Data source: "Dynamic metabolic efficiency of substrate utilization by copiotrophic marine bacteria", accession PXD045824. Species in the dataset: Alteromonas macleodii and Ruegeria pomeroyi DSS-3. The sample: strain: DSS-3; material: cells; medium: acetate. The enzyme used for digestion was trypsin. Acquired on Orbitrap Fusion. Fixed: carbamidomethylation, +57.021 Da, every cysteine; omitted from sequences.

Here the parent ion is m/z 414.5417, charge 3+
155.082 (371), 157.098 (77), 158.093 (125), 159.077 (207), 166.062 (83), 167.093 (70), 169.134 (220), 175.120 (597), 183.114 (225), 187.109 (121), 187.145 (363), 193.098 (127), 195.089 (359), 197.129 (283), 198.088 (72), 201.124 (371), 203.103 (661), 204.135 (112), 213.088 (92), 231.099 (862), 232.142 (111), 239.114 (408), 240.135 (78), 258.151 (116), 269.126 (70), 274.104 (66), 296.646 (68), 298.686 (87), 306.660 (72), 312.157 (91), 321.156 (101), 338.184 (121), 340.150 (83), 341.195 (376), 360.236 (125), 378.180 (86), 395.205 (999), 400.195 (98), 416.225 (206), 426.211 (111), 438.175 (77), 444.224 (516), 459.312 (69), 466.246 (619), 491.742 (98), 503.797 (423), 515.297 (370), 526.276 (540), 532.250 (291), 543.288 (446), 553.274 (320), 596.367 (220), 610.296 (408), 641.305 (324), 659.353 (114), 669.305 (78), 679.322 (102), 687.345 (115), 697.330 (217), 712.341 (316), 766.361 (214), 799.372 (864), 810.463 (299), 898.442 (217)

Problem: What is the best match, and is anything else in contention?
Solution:
1. ITEVSADGGAHGK [99%]

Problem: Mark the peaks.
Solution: 187.109 is y2-NH3, 187.145 is a2, 197.129 is b2-H2O, 204.135 is y2, 274.104 is internal SAD, 321.156 is y7++, 341.195 is y3, 395.205 is y4-NH3, 400.195 is y9++, 526.276 is y6, 641.305 is y7, 712.341 is y8, 799.372 is y9, 898.442 is y10